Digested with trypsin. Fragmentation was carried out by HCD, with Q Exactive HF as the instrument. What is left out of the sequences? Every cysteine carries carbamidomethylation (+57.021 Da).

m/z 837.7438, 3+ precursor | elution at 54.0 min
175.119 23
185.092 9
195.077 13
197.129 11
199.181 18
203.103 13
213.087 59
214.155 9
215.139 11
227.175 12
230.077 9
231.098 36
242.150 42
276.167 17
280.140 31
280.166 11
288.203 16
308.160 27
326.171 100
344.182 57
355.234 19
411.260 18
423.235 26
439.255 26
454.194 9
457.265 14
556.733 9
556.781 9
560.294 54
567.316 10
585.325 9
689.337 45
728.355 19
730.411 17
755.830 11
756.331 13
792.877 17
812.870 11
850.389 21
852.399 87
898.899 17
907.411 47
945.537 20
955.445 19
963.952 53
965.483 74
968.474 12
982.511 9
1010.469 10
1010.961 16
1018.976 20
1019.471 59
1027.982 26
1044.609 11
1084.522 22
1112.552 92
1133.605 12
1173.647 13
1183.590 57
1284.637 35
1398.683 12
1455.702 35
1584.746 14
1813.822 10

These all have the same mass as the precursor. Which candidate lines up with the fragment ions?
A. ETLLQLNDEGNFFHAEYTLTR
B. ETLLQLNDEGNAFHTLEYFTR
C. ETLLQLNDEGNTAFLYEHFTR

C. Number of matched b and y ions: 18 for A, 19 for B and 26 for C.

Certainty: secure
Assigned peaks: 175.119: y1+, 197.129: int. TL-H2O, 199.181: int. LL-CO, 203.103: a2+, 213.087: b2-H2O+, 214.155: int. LQ-CO, 215.139: int. TL, 227.175: int. LL, 230.077: int. ND, 231.098: b2+, 242.150: int. LQ, 276.167: y2+, 326.171: b3-H2O+, 344.182: b3+, 355.234: int. LLQ, 423.235: y3+, 439.255: b4-H2O+, 457.265: b4+, 556.781: y8++, 560.294: y4+, 567.316: b5-H2O+, 585.325: b5+, 689.337: y5+, 728.355: y12++, 792.877: y13++, 850.389: y14++, 852.399: y6+, 898.899: y15-NH3++, 907.411: y15++, 955.445: y16-NH3++, 963.952: y16++, 965.483: y7+, 1018.976: y17-H2O++, 1019.471: y17-NH3++, 1027.982: y17++, 1084.522: y18++, 1112.552: y8+, 1183.590: y9+, 1284.637: y10+, 1398.683: y11+, 1455.702: y12+, 1584.746: y13+, 1813.822: y15+